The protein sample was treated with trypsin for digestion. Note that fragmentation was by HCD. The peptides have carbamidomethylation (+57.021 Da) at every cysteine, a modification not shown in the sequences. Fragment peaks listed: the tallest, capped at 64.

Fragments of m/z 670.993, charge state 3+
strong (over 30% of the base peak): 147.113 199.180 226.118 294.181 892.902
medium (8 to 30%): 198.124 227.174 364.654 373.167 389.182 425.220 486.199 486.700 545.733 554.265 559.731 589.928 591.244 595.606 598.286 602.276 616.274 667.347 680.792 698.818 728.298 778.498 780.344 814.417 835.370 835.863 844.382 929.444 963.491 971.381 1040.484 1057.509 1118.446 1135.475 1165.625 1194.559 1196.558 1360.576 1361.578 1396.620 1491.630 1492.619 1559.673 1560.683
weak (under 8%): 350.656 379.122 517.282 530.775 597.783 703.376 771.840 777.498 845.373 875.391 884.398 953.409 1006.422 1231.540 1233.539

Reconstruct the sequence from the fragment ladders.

Precursor neutral mass is 2009.957 Da (m/z 670.993, charge state 3+).

y series, read from the C-terminus, beginning at water plus a proton (19.018):
y1 147.113: +128.095 = K
y2 294.181: +147.068 = F
y3 425.220: +131.039 = M
y4 554.265: +129.045 = E
y5 667.347: +113.082 = L/I
y6 814.417: +147.070 = F
y7 929.444: +115.027 = D
y8 1057.509: +128.065 = Q
y9 1194.559: +137.050 = H
y11 1396.620: +202.061 = a mass that would fit A + M, or D + S
y12 1559.673: +163.053 = Y
The last y ion falls 451.29 short of MH+, which corresponds to an open gap

Putting the steps together: [451.29]Y[202.061]HQDFLEMFK. This is not a full sequence. Mass does not tell L from I, so L stands for either.

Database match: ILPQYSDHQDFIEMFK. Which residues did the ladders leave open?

ILPQ accounts for the 451.29 gap (calc. 451.279).
SD accounts for the 202.061 gap (calc. 202.059).
Its calculated mass is 2009.956 Da, and the precursor gives 2009.957.

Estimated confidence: almost certain
Peak assignments: 199.18 a2 | 226.12 PQ internal | 294.18 y2 | 892.90 y14²⁺ | 147.11 y1 | 835.86 y13-NH3²⁺ | 595.61 y14³⁺ | 780.34 y12²⁺ | 425.22 y3 | 929.44 y7 | 227.17 b2 | 554.27 y4 | 198.12 PQ-CO internal | 814.42 y6 | 591.24 PQYSD internal | 1057.51 y8 | 728.30 PQYSDH internal | 835.37 y13-H2O²⁺ | 1560.68 y12 isotope | 1396.62 y11 | 1559.67 y12 | 1194.56 y9 | 389.18 PQY internal | 698.82 y11²⁺ | 667.35 y5 | 844.38 y13²⁺ | 1040.48 y8-NH3 | 597.78 y9²⁺